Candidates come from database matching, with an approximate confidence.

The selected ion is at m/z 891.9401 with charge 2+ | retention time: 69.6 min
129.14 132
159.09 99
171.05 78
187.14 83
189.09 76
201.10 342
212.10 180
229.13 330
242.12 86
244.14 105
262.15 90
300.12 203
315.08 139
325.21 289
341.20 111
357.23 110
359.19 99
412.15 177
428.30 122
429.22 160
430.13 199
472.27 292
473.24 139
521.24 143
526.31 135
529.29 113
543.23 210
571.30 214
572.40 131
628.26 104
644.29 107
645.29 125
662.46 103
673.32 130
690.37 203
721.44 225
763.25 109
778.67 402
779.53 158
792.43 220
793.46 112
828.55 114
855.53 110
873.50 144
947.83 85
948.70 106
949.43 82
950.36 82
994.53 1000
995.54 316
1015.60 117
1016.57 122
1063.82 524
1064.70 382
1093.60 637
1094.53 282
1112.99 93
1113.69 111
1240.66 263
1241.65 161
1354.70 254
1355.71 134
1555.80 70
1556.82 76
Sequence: DLAENFVTTATVDTSAK
Conf.: 99%
Modified residues: none
Molecular formula: C76H123N19O30
Calculated monoisotopic mass: 1781.8683 Da
Bond coverage: 9 of 16
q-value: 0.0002
Species: Mus musculus
Measured neutral mass: 1781.866 Da
Peak assignments:
  994.53 y10
  1093.60 y11
  201.10 a2
  229.13 b2
  995.54 y10 isotope
  1094.53 y11 isotope
  1240.66 y12
  1354.70 y13
  721.44 y7
  792.43 y8
  543.23 b5
  690.37 b6
  300.12 b3
  1241.65 y12 isotope
  429.22 b4
  873.50 b8-NH3
  521.24 y5
  526.31 b5-NH3
  1355.71 y13 isotope
  129.14 y1-H2O
  673.32 b6-NH3
  793.46 y8 isotope

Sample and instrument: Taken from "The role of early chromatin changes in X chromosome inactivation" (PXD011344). Source species: Mus musculus. The protease used was trypsin. How were the spectra acquired? On Orbitrap Fusion, using HCD. Fragment masses are of low resolution, good to about 0.5 m/z.